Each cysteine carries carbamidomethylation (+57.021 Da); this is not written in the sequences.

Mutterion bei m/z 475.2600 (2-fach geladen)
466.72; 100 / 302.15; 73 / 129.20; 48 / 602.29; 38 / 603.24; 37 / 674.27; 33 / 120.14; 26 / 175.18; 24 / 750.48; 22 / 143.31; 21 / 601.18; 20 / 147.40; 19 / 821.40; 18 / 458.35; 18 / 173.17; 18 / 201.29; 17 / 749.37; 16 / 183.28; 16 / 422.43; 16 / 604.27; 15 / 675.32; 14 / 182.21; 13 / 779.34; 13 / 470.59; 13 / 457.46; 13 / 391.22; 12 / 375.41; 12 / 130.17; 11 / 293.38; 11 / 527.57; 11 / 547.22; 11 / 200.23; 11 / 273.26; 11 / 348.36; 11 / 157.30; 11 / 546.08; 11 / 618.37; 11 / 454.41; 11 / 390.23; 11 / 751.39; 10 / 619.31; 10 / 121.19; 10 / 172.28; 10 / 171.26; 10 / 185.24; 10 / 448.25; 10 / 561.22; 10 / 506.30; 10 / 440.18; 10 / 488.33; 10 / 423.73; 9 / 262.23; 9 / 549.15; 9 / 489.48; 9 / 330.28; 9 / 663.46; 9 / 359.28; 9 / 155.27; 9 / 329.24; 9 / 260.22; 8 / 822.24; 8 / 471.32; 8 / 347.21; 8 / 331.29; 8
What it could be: {"QAFVEVTR": "98%"}
Calculated monoisotopic mass: 948.5029 Da
Error: +2.7 ppm
Cleavages seen: 5 of 7
From protein: Kelch-like protein 35 (Klhl35, Q9CZ49)
Position in protein: 171-178
Protein's organism: Mus musculus
Observed mass: 948.505 Da
Order not fixed by the main ion series: V4-V6
Matched peaks: {"y1": 175.18, "y5^2": 302.15, "y6": 750.48, "y7": 821.40, "b2": 200.23, "b3": 347.21, "b6": 674.27, "b3-H2O": 329.24, "imm F": 120.14, "b6 13C": 675.32, "y6 13C": 751.39, "y7 13C": 822.24}

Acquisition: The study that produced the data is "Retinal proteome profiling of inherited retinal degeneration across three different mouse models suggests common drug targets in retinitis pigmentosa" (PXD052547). Sample source (organism): Mus musculus. The study profiles the retinal proteome of three inherited retinal degeneration mouse models (rd10, RhoP23H/WT and Rpe65 knockout) against age- and sex-matched wild-type mice to find shared disease pathways and drug targets in retinitis pigmentosa. Cohorts were raised at two institutions and measured in three facilities with data-dependent or data-independent acquisition. The runs here are P23H heterozygous retinas from one data-dependent acquisition cohort. Sample details: material: retina; genotype: RhoP23H/WT heterozygous; health: retinitis pigmentosa model (autosomal dominant). The sample was digested using trypsin. Setup: Orbitrap Fusion Lumos, HCD. Fragment masses are of low resolution, good to about 0.5 m/z.